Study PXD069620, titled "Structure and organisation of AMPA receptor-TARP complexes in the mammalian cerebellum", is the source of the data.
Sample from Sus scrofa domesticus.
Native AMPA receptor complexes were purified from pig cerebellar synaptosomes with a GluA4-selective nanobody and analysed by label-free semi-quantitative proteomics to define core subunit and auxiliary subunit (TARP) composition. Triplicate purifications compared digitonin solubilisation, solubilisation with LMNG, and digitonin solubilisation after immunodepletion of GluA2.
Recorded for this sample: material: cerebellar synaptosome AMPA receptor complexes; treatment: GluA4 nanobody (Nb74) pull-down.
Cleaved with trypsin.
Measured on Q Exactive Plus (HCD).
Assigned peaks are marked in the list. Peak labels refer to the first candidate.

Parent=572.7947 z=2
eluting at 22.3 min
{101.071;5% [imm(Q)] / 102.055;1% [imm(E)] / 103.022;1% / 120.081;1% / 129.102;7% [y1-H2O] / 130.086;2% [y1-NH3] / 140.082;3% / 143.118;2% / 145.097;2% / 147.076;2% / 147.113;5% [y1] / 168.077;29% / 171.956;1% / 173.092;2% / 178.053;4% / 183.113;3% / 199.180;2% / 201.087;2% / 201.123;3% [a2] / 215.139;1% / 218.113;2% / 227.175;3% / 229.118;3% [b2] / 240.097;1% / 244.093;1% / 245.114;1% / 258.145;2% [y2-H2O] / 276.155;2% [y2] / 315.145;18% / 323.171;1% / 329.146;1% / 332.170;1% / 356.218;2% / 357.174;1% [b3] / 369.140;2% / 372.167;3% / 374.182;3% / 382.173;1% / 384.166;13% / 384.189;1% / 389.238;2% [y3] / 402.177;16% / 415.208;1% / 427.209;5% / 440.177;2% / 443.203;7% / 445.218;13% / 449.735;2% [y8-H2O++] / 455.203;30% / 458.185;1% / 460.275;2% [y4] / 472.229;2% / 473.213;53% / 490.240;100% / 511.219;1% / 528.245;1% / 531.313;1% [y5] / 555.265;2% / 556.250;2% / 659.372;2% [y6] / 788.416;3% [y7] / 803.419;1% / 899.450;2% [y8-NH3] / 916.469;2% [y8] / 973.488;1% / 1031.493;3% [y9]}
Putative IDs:
- LDQEQAALEK | 90%
Modifications: none
Molecular formula: C48H81N13O19
Calculated monoisotopic mass: 1143.5772 Da
Intensity explained: 12%
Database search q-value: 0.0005
Precursor neutral mass: 1143.575 Da
Stretches of unproven order: none